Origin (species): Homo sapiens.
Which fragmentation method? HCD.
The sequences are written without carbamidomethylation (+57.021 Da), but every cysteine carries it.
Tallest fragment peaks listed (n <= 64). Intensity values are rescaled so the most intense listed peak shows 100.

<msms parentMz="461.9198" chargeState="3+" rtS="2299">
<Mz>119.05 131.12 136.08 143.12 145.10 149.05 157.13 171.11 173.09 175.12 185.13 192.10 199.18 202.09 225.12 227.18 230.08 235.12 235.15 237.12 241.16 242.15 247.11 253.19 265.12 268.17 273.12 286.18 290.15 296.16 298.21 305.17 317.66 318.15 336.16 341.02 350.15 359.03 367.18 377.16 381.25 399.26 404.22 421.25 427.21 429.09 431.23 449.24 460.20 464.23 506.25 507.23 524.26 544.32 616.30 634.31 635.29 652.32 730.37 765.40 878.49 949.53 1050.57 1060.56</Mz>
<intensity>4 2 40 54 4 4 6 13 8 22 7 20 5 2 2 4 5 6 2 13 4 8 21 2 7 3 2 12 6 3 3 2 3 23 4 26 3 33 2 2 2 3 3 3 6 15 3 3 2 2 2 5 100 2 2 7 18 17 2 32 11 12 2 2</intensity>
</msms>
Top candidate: AVYTALLQPHDR
Match probability: 99%
Elemental formula: C62H98N18O18 | Calculated monoisotopic mass: 1382.7306 Da | Precursor error: +5.0 ppm | Matched intensity: 77% | Cleavages seen: 10 of 11 | Protein match: Serine hydroxymethyltransferase, mitochondrial (SHMT2, P34897) | Species: Homo sapiens
Assigned peaks:
136.08: imm. Y
143.12: a2
145.10: int. TA-CO
157.13: int. AL-CO
171.11: b2
173.09: int. TA
175.12: y1
185.13: int. AL
199.18: int. LL-CO
227.18: int. LL
235.12: int. PH
237.12: int. YT-CO
242.15: int. LQ
247.11: int. YT-H2O
265.12: int. YT
268.17: int. TAL-H2O
273.12: y2-NH3
286.18: int. TAL
290.15: y2
298.21: int. ALL
317.66: y5-H2O++
318.15: y5-NH3++
336.16: int. YTA
350.15: int. PHD
399.26: int. TALL
427.21: y3
431.23: y7-NH3++
449.24: int. YTAL
506.25: y4-H2O
507.23: y4-NH3
524.26: y4
634.31: y5-H2O
635.29: y5-NH3
652.32: y5
765.40: y6
878.49: y7
949.53: y8
1050.57: y9